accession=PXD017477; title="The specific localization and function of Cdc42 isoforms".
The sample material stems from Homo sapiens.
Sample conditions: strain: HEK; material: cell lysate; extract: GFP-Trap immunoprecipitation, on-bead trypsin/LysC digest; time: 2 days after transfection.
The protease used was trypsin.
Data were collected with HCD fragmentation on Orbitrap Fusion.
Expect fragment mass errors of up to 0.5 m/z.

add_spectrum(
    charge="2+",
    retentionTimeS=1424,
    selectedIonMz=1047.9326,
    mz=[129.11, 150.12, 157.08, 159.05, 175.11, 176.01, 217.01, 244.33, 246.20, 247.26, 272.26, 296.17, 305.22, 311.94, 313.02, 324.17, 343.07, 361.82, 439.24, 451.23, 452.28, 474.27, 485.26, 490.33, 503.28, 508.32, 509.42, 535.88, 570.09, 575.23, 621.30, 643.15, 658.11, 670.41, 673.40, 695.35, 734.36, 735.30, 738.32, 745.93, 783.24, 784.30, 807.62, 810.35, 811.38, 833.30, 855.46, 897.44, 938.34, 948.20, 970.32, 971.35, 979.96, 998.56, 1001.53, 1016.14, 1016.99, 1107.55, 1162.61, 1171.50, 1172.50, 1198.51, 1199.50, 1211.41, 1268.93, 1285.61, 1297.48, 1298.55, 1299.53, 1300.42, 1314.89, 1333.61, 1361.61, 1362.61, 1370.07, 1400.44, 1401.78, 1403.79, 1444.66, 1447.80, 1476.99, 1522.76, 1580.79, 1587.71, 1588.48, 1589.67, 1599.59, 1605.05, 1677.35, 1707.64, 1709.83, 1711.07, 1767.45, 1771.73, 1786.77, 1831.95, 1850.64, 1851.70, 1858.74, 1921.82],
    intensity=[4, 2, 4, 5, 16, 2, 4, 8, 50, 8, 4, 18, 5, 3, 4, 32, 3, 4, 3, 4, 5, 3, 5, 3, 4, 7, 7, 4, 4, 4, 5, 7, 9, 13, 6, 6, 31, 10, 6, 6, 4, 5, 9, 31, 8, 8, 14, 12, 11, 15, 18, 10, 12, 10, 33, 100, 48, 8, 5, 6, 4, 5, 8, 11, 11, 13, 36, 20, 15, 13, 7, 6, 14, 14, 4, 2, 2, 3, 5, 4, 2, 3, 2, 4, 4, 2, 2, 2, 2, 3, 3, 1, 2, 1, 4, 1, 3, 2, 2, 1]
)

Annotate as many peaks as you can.
246.20 = y(2)+, 324.17 = b(2)+, 810.35 = b(7)+, 734.36 = y(6)+, 296.17 = a(2)+, 175.11 = y(1)+, 1362.61 = b(12)+ iso1, 1361.61 = b(12)+, 1285.61 = y(11)+, 897.44 = y(7)+, 735.30 = y(6)+ iso1, 811.38 = b(7)+ iso1, 508.32 = y(4)+, 1333.61 = a(12)+, 1171.50 = y(9)+, 695.35 = b(6)+, 1198.51 = b(11)+, 159.05 = imm. W, 452.28 = b(4)+, 1172.50 = y(9)+ iso1, 157.08 = y(1)-H2O+, 1587.71 = b(14)+, 490.33 = y(4)-H2O+, 1771.73 = y(16)+

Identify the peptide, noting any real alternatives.
HWGAGWDGGHHYPEM(+15.99)DAR (prob. 99%)